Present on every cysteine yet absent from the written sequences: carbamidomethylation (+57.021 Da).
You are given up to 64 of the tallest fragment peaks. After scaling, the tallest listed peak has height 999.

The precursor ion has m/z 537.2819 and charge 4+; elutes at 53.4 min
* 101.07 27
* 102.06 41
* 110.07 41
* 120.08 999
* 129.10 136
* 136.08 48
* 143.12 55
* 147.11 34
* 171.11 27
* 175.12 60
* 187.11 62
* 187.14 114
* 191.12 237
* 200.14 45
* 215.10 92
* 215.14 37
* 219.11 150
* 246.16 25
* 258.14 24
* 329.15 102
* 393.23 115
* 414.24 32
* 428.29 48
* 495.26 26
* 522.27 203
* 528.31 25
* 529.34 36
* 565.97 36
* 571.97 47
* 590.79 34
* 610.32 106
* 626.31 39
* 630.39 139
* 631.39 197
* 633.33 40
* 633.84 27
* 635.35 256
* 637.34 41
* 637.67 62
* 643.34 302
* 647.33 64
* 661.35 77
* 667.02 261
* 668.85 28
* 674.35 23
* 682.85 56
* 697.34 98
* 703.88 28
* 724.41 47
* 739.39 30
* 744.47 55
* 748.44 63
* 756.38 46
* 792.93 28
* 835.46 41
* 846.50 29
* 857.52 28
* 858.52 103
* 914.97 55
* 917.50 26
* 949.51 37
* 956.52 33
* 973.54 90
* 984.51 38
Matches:
* FAVDEHNKKQNSLLEFAR (0.99)
Molecular formula: C95H148N28O29
Share of listed intensity explained: 62%
Observed mass: 2145.098 Da
Residues whose order the peaks leave open: N7-Q10
Peak annotations: 101.07 = Imm-Q, 102.06 = Imm-E, 110.07 = Imm-H, 120.08 = Imm-F, 143.12 = internal AV-CO, 171.11 = internal AV, 175.12 = y1, 187.11 = internal VD-CO, 191.12 = a2, 215.10 = internal VD, 219.11 = b2, 246.16 = y2, 393.23 = y3, 522.27 = y4, 571.97 = y14+++, 590.79 = b10-NH3++, 610.32 = y15+++, 635.35 = y5, 643.34 = y16+++, 667.02 = y17+++, 724.41 = y12++, 748.44 = y6, 756.38 = b13++, 792.93 = y13++, 835.46 = y7, 914.97 = y15++, 949.51 = y8

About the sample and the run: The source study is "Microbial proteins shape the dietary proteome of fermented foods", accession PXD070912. Conditions of this sample: material: tempeh; extract: SDS lysate, S-Trap tryptic peptides. The proteins underwent trypsin digestion. The instrument was Orbitrap Exploris 480, and the fragmentation method was HCD.